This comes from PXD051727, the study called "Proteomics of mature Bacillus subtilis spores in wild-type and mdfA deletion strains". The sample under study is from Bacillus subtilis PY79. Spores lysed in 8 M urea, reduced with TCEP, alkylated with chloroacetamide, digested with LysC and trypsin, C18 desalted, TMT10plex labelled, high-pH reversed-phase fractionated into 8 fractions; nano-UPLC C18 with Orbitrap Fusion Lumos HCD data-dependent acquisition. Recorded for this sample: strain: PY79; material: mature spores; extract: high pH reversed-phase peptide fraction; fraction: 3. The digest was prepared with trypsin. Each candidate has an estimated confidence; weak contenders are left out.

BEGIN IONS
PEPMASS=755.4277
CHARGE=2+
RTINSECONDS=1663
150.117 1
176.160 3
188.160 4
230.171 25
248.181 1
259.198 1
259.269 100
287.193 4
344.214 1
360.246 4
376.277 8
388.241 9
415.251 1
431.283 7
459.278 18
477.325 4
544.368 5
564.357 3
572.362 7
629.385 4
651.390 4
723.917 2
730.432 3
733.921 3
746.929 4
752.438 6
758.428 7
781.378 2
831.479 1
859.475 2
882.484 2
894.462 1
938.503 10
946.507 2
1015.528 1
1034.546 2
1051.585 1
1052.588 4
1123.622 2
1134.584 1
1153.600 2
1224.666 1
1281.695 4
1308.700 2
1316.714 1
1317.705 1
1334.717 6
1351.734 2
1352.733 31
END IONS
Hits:
1) (tmt)-GTAIGETSSTK(tmt) [confident, 99%]
PTMs: a TMT 6/10/11-plex tag on the N-terminus and a TMT 6/10/11-plex tag on K11
Protein: Petrobactin-binding protein YclQ (yclQ, P94421)
Order not shown by the fragments: none
Assigned peaks:
| m/z | ion |
|---|---|
| 230.171 | cleaved tag |
| 259.198 | a1 |
| 287.193 | b1 |
| 360.246 | a2 |
| 376.277 | y1 |
| 388.241 | b2 |
| 431.283 | a3 |
| 459.278 | b3 |
| 477.325 | y2 |
| 544.368 | a4 |
| 564.357 | y3 |
| 572.362 | b4 |
| 629.385 | b5 |
| 651.390 | y4 |
| 730.432 | a6 |
| 752.438 | y5 |
| 758.428 | b6 |
| 831.479 | a7 |
| 859.475 | b7 |
| 938.503 | y7 |
| 946.507 | b8 |
| 1015.528 | b9-H2O |
| 1051.585 | y8 |
| 1134.584 | b10 |